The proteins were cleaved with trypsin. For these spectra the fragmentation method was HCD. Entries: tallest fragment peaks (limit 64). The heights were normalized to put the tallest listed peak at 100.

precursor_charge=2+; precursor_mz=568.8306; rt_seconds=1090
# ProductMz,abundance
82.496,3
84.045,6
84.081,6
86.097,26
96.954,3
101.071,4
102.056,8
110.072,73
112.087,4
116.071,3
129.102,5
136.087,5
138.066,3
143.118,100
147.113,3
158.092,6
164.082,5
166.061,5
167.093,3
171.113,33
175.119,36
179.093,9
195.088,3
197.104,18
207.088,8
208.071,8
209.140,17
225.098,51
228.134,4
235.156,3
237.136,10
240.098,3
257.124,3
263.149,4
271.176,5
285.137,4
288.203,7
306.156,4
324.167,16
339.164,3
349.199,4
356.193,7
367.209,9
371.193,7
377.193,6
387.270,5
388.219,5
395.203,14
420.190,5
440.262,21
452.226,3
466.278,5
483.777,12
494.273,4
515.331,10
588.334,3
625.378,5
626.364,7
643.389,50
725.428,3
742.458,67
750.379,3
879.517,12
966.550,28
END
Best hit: AVSHVQQVLR - high
Elemental formula: C49H85N17O14; Monoisotopic mass: 1135.6462 Da; Precursor error: +0.4 ppm; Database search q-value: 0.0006; Precursor neutral mass: 1135.647 Da; Cleavage: one end was not made by the enzyme; Stretches of unproven order: A1-V2
What each peak is:
175.119  y1
288.203  y2
387.270  y3
515.331  y4
643.389  y5
742.458  y6
879.517  y7
440.262  y7(2+)
966.550  y8
483.777  y8(2+)
171.113  b2
395.203  b4
494.273  b5
158.092  y1-NH3
271.176  y2-NH3
626.364  y5-NH3
725.428  y6-NH3
377.193  b4-H2O
143.118  a2
367.209  a4
466.278  a5
197.104  int(SH-CO)
207.088  int(SH-H2O)
209.140  int(HV-CO)
225.098  int(SH)
228.134  int(VQ)
237.136  int(HV)
257.124  int(QQ)
306.156  int(VSH-H2O)
324.167  int(VSH)
356.193  int(VQQ)
452.226  int(SHVQ)
84.045  immonium Q-NH3
86.097  immonium L/I
101.071  immonium Q
110.072  immonium H
112.087  immonium R-NH3